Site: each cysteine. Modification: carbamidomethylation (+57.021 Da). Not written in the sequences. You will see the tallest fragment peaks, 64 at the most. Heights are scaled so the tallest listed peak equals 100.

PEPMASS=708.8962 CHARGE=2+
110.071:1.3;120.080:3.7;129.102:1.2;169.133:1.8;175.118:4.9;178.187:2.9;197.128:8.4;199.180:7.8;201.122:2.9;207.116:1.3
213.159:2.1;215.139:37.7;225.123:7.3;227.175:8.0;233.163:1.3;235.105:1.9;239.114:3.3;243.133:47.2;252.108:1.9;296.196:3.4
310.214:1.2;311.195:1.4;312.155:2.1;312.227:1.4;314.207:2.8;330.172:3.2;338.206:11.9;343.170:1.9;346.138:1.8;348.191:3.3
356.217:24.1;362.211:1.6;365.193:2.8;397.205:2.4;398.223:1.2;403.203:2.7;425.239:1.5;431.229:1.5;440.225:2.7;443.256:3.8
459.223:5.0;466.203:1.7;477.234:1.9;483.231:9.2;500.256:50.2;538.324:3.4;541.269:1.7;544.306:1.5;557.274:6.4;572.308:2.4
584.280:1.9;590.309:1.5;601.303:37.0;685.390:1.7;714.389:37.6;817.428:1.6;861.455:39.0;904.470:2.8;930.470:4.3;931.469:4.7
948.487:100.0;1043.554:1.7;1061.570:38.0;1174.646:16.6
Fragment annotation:
y1+: 175.118
y4+: 403.203
y5+: 500.256
y6+: 601.303
y7+: 714.389
y8+: 861.455
y8++: 431.229
y9+: 948.487
y10+: 1061.570
y11+: 1174.646
b2+: 243.133
b3+: 356.217
y5-NH3+: 483.231
y6-NH3+: 584.280
y9-H2O+: 930.470
y10-H2O+: 1043.554
b2-H2O+: 225.123
b3-H2O+: 338.206
b5-H2O+: 538.324
b6-H2O+: 685.390
a2+: 215.139
int. IL-CO: 199.180
int. LS: 201.122
int. IL: 227.175
int. SF: 235.105
int. LLS-H2O: 296.196
int. LLS: 314.207
int. LSF: 348.191
imm(F): 120.080
y9-H2O+ 13C: 931.469
Hits:
1) EILLSFLTPGGNR - confident
Mods: none
Explained intensity: 86%
Backbone bonds with an ion: 9 of 12
Precursor neutral mass: 1415.778 Da
Order taken from the database: E1-I2, G10-N12

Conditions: For digestion, trypsin was used. The peptides were measured on Orbitrap Fusion Lumos.